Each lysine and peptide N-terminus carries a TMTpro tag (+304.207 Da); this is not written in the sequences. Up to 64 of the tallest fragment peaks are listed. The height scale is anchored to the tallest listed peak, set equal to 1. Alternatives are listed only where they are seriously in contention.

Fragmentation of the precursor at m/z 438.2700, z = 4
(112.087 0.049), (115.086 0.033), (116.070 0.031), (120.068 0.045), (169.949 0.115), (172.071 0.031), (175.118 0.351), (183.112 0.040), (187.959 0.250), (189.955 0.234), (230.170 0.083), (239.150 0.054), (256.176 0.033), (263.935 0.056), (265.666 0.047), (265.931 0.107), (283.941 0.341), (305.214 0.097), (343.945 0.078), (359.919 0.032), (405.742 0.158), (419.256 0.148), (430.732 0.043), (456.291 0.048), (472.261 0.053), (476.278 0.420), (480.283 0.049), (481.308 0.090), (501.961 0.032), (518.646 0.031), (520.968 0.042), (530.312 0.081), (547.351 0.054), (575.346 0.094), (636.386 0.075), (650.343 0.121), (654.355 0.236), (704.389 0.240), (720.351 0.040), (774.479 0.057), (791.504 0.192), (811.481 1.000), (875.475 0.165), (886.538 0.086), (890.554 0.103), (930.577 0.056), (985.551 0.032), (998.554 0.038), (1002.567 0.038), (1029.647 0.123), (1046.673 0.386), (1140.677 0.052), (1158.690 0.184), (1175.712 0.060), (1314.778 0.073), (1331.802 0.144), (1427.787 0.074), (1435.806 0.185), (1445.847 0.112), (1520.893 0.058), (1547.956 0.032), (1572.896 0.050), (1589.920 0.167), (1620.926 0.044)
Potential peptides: {"NGVEVRPSKR": "99%"}
Modified residues: only the fixed ones; Formula: C63[13C]14H134N20[15N]4O21; Theoretical neutral mass: 1749.0506 Da; Precursor mass error: +0.1 ppm; Intensity explained: 36%; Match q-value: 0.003; Taxon: Mus musculus; Observed mass: 1749.051 Da; Residues whose order the peaks leave open: V5-R6, P7-K9
Labelled peaks:
175.118	y1+
791.504	y4+
1046.673	y6+
1175.712	y7+
1331.802	y9+
419.256	b1+
476.278	b2+
575.346	b3+
704.389	b4+
480.283	b6++
774.479	y4-NH3+
930.577	y5-NH3+
1029.647	y6-NH3+
1158.690	y7-NH3+
1314.778	y9-NH3+
547.351	a3+
112.087	imm. R-NH3
305.214	intact tag

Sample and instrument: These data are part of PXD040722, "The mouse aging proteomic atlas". Sample: Mus musculus. Sample conditions: strain: C57BL/6J; genotype: wild type; mixed in run: ages 6, 15, 24 and 30 months. The sample was digested using trypsin. Spectrometer: Orbitrap Fusion Lumos.